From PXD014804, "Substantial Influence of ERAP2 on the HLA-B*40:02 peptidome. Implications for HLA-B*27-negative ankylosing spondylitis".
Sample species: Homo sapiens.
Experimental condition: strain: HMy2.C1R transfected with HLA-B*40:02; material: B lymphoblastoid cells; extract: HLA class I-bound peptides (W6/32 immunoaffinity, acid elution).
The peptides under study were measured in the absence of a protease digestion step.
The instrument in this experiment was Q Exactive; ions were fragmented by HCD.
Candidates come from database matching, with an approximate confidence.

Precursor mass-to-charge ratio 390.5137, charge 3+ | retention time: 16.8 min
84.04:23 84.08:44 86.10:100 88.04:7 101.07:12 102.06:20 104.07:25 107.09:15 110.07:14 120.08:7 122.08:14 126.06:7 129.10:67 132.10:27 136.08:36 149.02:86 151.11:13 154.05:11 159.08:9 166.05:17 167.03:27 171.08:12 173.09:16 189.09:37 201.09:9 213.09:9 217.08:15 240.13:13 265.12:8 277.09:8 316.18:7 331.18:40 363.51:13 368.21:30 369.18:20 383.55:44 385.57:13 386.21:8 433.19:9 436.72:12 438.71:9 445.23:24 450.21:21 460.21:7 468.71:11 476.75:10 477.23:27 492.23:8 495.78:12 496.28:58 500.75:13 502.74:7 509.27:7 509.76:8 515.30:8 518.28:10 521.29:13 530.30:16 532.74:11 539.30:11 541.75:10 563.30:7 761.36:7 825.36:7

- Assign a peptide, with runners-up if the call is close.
  1. SEKMLGSRDM[+15.9949] | 0.95

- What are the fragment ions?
  84.04 -> imm. E-18, 84.08 -> imm. K-17, 86.10 -> imm. L/I, 88.04 -> imm. D, 102.06 -> imm. E, 166.05 -> y(1), 173.09 -> b(3)^2+, 189.09 -> a(2), 217.08 -> b(2), 369.18 -> prec-64^3+, 436.72 -> b(8)-17^2+, 445.23 -> b(8)^2+, 468.71 -> y(8)-17^2+, 477.23 -> y(8)^2+, 502.74 -> b(9)^2+, 532.74 -> y(9)-18^2+, 541.75 -> y(9)^2+, 761.36 -> y(7)-64, 825.36 -> y(7)